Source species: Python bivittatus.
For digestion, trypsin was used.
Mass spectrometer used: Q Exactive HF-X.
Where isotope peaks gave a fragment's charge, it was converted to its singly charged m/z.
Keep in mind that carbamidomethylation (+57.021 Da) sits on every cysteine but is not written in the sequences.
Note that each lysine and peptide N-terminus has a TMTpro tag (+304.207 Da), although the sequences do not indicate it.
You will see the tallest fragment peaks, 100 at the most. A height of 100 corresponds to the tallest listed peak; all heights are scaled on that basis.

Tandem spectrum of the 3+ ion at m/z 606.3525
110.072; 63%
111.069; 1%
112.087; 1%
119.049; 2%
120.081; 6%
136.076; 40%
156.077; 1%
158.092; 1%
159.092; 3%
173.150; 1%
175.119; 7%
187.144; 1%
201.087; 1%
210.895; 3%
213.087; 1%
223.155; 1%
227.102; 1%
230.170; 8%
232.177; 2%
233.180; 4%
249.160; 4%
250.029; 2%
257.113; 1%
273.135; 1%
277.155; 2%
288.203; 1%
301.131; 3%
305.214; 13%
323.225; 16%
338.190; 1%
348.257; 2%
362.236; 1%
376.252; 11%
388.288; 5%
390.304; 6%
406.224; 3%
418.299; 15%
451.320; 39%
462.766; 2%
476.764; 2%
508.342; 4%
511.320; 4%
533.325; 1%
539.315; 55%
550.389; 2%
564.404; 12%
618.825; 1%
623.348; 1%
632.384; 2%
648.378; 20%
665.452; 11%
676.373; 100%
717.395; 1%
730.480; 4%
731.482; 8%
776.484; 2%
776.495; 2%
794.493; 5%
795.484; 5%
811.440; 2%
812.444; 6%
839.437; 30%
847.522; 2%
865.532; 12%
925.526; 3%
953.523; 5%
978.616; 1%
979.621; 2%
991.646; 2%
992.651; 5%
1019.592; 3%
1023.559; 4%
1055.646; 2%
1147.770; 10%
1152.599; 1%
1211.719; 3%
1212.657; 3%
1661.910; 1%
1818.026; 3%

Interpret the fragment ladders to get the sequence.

The neutral mass is 1816.036 Da for the 3+ precursor at m/z 606.3525.

Start at 19.018 (water plus a proton) and follow the y series from the C-terminus:
y1 451.320: +432.302 = K(+304.21)
y2 564.404: +113.084 = L/I
y3 665.452: +101.048 = T
y4 794.493: +129.041 = E
y5 865.532: +71.039 = A
y6 978.616: +113.084 = L/I
MH+ minus the last y ion: 838.43 = residues not identified by this step

b series, reading in from the N-terminus, initial value a proton (1.007):
b1 376.252: +375.245 = A with the terminal +304.21
b2 539.315: +163.063 = Y
b3 676.373: +137.058 = H
b4 839.437: +163.064 = Y
b6 1023.559: +184.122 = a mass that would fit A + L/I
b7 1152.599: +129.040 = E
From the last b ion to the whole peptide (MH+ - H2O): 646.43 = residues not identified by this step

The matched peptide reads AYHYIAETLK and has a calculated mass of 1816.038 Da. The mass differences alone cannot distinguish L from I.

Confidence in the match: 0.99
Fragment assignments: 110.072 imm(H), 136.076 imm(Y), 201.087 internal-AE, 249.160 internal-YI-CO, 273.135 internal-YH-CO, 277.155 internal-YI, 301.131 internal-YH, 305.214 intact tag, 348.257 a1, 376.252 b1, 451.320 y1, 476.764 b5 2+, 511.320 a2, 539.315 b2, 564.404 y2, 648.378 a3, 665.452 y3, 676.373 b3, 776.484 y4-H2O, 794.493 y4, 811.440 a4, 839.437 b4, 847.522 y5-H2O, 865.532 y5, 978.616 y6, 1023.559 b6, 1152.599 b7